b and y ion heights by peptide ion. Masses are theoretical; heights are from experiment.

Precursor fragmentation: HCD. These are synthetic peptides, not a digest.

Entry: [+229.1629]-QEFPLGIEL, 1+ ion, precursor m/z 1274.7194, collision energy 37
358.229 40 b1+
487.271 100 b2+
634.340 44 b3+
641.387 3 y6+
731.393 11 b4+
844.477 10 b5+
901.498 14 b6+
1014.582 2 b7+
1143.625 1 b8+

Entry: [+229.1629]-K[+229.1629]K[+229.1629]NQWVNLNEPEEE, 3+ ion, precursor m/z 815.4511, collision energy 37
148.060 15 y1+
277.103 7 y2+
406.146 1 y3+
472.847 3 b2++
503.198 25 y4+
529.868 8 b3++
587.428 8 b1+
593.897 37 b4++
686.937 41 b5++
736.471 37 b6++
793.493 100 b7++
850.035 16 b8++
907.056 44 b9++
971.578 17 b10++
1186.787 3 b4+
1372.867 3 b5+

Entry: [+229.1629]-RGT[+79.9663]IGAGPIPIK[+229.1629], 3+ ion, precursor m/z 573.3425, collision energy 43
193.639 2 b1++
222.150 13 b2++
293.710 11 y3++
312.657 19 b3++
369.199 1 b4++
376.276 87 y1+
386.271 5 b1+
397.710 21 b5++
433.228 10 b6++
443.293 2 b2+
461.739 13 b7++
489.360 34 y2+
510.265 3 b8++
586.413 100 y3+
699.497 3 y4+
794.412 1 b5+
853.571 1 y6+
922.471 2 b7+